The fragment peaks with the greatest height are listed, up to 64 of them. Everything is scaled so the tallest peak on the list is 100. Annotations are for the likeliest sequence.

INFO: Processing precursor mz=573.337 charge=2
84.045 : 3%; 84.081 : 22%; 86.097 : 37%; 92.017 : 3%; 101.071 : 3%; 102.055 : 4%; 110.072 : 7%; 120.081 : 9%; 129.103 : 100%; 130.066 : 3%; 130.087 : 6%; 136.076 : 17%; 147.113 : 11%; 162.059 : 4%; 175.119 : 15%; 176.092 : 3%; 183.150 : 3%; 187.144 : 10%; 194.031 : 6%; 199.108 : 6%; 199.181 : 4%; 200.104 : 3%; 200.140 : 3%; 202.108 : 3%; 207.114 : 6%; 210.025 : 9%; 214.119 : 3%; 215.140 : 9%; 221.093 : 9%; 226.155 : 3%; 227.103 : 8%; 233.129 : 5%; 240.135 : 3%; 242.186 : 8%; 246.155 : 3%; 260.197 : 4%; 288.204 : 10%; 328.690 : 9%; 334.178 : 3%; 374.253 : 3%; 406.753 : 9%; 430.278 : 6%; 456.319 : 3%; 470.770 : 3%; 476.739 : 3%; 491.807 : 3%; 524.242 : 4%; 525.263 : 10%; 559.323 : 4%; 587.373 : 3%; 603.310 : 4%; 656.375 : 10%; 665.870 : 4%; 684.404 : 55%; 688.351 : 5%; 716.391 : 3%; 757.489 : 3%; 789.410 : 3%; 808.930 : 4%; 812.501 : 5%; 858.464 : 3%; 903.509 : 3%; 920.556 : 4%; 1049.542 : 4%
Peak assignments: y(1) (175.119), y(2) (288.204), y(6) (684.404), y(7) (812.501), y(7)^2+ (406.753), y(9)^2+ (491.807), b(2) (221.093), b(3) (334.178), b(5) (559.323), b(8) (858.464), imm(E-18) (84.045), imm(K-17) (84.081), imm(L/I) (86.097), imm(E) (102.055), imm(Y) (136.076)
Possible peptides:
1) YGLKPLGELR, 0.99
Mods: none
Theoretical neutral mass: 1144.6604 Da
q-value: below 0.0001
Protein: Haloacid dehalogenase-like hydrolase (Esi_0080_0016, D7G792)
Organism: Ectocarpus siliculosus
Observed mass: 1144.659 Da
Order not shown by the fragments: L6-E8

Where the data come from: Material from Ectocarpus siliculosus was analysed. Experimental condition: strain: Ec32; material: histones from isolated nuclei; extract: acid-extracted histones, SDS-PAGE gel band, protease digest. The proteins underwent trypsin digestion. Mass spectrometer Q Exactive HF-X, fragmentation HCD.